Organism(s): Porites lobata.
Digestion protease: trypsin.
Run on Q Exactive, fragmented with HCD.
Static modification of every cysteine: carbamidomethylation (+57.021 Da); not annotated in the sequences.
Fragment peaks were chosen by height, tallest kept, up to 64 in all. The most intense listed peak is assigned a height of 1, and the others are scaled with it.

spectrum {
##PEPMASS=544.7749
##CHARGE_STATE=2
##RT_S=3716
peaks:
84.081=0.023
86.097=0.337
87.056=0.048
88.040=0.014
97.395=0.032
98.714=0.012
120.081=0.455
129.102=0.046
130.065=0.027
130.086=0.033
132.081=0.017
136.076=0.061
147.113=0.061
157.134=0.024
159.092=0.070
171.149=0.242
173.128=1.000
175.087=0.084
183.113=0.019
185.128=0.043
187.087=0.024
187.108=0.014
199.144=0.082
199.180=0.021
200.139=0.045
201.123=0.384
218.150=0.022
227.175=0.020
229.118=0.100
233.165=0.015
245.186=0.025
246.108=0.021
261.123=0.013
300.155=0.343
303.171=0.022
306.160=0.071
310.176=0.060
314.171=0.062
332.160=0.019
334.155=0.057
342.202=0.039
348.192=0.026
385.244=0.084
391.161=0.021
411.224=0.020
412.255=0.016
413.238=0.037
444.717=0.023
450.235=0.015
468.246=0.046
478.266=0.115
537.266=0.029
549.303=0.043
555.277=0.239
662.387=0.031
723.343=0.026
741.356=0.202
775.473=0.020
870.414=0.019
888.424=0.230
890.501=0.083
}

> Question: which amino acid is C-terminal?
Lysine, symbol K.

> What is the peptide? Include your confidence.
SLFWSGTYK
Posterior probability: 0.99

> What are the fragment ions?
- y1, 147.113
- y2, 310.176
- y3, 411.224
- y4, 468.246
- y5, 555.277
- y6, 741.356
- y7, 888.424
- y7^2+, 444.717
- b2, 201.123
- b3, 348.192
- y1-H2O, 129.102
- y1-NH3, 130.086
- y4-H2O, 450.235
- y5-H2O, 537.266
- y6-H2O, 723.343
- y7-H2O, 870.414
- b2-H2O, 183.113
- a2, 173.128
- internal-SGT, 246.108
- internal-FW-CO, 306.160
- internal-FW, 334.155
- imm K-NH3, 84.081
- imm L/I, 86.097
- imm F, 120.081
- imm Y, 136.076
- imm W, 159.092
Probably co-isolated: VVDLLAPYAK (2+), giving b2 199.144, y2 218.150, b3 314.171, y4 478.266, y5 549.303, y6 662.387, y7 775.473, y8 890.501